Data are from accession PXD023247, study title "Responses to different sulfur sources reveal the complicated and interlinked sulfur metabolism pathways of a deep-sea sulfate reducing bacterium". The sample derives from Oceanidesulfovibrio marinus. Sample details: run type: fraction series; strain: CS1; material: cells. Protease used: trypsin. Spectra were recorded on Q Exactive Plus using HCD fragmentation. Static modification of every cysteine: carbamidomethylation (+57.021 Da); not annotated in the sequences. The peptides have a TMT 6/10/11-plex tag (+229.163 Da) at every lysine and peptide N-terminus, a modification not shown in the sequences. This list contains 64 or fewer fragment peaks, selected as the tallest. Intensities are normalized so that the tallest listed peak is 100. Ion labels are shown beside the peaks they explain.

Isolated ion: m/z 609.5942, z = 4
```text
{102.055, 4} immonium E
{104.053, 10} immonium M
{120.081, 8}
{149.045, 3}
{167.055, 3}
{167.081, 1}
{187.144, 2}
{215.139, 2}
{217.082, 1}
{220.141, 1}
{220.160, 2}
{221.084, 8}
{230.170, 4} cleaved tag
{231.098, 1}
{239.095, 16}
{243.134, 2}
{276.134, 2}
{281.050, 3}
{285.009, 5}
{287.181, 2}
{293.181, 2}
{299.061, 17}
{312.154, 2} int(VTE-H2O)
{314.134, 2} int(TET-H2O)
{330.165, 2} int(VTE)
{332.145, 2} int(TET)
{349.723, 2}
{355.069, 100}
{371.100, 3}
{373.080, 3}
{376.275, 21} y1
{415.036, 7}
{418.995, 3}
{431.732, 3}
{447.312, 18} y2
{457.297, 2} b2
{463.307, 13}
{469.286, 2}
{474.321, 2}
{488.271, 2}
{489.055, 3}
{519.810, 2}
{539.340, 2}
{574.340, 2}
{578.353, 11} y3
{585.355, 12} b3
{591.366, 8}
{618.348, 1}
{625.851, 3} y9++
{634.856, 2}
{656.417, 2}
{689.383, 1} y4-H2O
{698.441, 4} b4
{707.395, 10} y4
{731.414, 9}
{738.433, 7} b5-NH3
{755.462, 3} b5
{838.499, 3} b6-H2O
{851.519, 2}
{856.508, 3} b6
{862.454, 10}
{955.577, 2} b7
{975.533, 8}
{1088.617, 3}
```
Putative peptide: LNQIGTVTETLDTIEMAK (very strong)
Modified residues: only the fixed ones | Calculated mass: 2434.3395 Da | Explained intensity: 31% | Bond coverage: 11 of 17 | Protein: Enolase (eno, A0A6P1ZJP1) | Position in protein: 338-355 | Organism: Oceanidesulfovibrio marinus | Neutral mass: 2434.348 Da | Stretches of unproven order: L1-N2, T8-E9, T10-I14
Probably mixed in: TSLAEMLLFQSK/3 at m/z 609.36, with y2 463.31, y3 591.37, b5 731.41, y5 851.52, b6 862.45, b7 975.53, b8 1088.62